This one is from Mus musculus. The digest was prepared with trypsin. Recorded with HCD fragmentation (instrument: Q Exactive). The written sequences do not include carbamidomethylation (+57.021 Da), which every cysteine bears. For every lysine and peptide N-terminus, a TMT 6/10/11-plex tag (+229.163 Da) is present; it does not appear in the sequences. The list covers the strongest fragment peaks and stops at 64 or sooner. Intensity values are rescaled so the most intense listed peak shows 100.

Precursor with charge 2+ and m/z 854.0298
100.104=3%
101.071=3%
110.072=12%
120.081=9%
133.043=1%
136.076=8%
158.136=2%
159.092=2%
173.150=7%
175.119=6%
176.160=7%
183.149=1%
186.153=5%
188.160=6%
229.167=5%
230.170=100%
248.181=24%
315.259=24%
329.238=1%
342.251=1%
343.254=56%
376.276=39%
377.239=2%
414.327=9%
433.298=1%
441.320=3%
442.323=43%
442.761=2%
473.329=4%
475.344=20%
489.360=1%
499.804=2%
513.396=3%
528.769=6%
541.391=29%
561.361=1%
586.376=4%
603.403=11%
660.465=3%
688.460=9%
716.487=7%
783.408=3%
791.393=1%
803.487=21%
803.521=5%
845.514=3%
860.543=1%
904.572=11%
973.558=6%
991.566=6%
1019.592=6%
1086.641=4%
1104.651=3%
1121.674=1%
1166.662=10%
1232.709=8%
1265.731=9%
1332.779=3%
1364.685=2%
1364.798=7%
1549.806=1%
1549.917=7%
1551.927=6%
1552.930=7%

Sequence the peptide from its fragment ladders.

Precursor (2+) at m/z 854.0298: neutral mass 1706.045 Da.

y series, read from the C-terminus, starting from water plus a proton (19.018):
y1 376.276: +357.258 = K(+229.16)
y2 475.344: +99.068 = V
y3 603.403: +128.059 = Q
y4 716.487: +113.084 = L/I
y5 803.521: +87.034 = S
y6 904.572: +101.051 = T
y7 1019.592: +115.020 = D
y8 1166.662: +147.070 = F
y9 1265.731: +99.069 = V
y10 1364.798: +99.067 = V
The whole peptide (MH+) lies 342.25 above the last y ion, matching L/I with the terminal +229.16

b-ion series, N-terminus onward, starting at 1.007 (a proton):
b1 343.254: +342.247 = L/I with the terminal +229.16
b2 442.323: +99.069 = V
b3 541.391: +99.068 = V
b4 688.460: +147.069 = F
b5 803.487: +115.027 = D
b7 991.566: +188.079 = a gap that could be G + M, or S + T
b8 1104.651: +113.085 = L/I
b9 1232.709: +128.058 = Q
Going from the last b ion to the whole peptide (MH+ minus water): 456.33 = a gap that could be K(+229.16) + V

Matched peptide: LVVFDTSLQVK. Calculated mass: 1706.038 Da. The mass differences alone cannot distinguish L from I.

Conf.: 0.99
Peak assignments: 101.071 (imm Q), 120.081 (imm F), 230.170 (intact tag), 315.259 (a1), 343.254 (b1), 376.276 (y1), 414.327 (a2), 442.323 (b2), 475.344 (y2), 513.396 (a3), 541.391 (b3), 586.376 (y3-NH3), 603.403 (y3), 660.465 (a4), 688.460 (b4), 716.487 (y4), 803.487 (b5), 803.521 (y5), 845.514 (precursor-NH3++), 904.572 (y6), 973.558 (b7-H2O), 991.566 (b7), 1019.592 (y7), 1086.641 (b8-H2O), 1104.651 (b8), 1166.662 (y8), 1232.709 (b9), 1265.731 (y9), 1364.798 (y10)